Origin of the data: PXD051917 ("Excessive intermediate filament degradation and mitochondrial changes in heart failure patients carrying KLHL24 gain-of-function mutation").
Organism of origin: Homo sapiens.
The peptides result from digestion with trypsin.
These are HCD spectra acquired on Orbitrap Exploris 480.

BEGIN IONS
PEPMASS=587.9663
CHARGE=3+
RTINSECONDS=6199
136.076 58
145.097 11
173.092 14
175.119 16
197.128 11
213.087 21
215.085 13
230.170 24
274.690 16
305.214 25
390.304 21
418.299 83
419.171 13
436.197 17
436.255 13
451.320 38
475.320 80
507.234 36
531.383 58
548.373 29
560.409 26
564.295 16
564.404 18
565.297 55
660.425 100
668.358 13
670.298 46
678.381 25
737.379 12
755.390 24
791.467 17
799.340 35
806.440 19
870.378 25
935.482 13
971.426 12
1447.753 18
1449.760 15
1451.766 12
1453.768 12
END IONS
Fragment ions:
- y1 +R, 175.12
- y3 +C[+57.0215]T, 436.20
- y4 +A, 507.23
- y5 +Y, 670.30
- y6 +E, 799.34
- y7 +A, 870.38
- y8 +T, 971.43
- b1 +[+304.2071]-L, 418.30
- b2 +I, 531.38
- b3 +E, 660.43
- b4 +M, 791.47
- y3-NH3, 419.17
- a1, 390.30
- internal TA-CO, 145.10
- internal TA, 173.09
- imm. Y, 136.08
- whole tag, 305.21
Top hit: [+304.2071]-LIEMTAEYAC[+57.0215]TR - almost certain, 99%
Calculated monoisotopic mass: 1760.8762 Da; Precursor error: +0.5 ppm; Intensity explained: 53%; Backbone bonds with an ion: 10 of 11; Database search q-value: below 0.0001; Source protein: Complex I assembly factor ACAD9, mitochondrial (ACAD9, Q9H845); Organism: Homo sapiens; Neutral mass: 1760.877 Da; Order not fixed by the main ion series: C10-T11